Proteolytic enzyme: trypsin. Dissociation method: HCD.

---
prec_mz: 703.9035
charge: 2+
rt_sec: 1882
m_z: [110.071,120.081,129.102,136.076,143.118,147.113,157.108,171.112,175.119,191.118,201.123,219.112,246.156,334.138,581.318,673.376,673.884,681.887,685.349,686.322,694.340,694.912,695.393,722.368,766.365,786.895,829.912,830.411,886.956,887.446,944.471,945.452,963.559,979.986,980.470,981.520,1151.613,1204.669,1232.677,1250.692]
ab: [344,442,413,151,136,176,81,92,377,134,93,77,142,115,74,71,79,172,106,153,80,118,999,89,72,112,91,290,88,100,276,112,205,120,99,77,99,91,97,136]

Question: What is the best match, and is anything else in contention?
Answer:
* RVGIITWHPTAR (confidence 99%)

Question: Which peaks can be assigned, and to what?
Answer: 110.071 = immonium H | 157.108 = y1-H2O | 175.119 = y1 | 246.156 = y2 | 581.318 = y5 | 694.912 = p-H2O^2+ | 695.393 = p-NH3^2+ | 963.559 = b8 | 981.520 = y8 | 1151.613 = y10 | 1232.677 = b11 | 1250.692 = y11

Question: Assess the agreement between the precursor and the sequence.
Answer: Expected m/z 703.9044; deviation -1.3 ppm.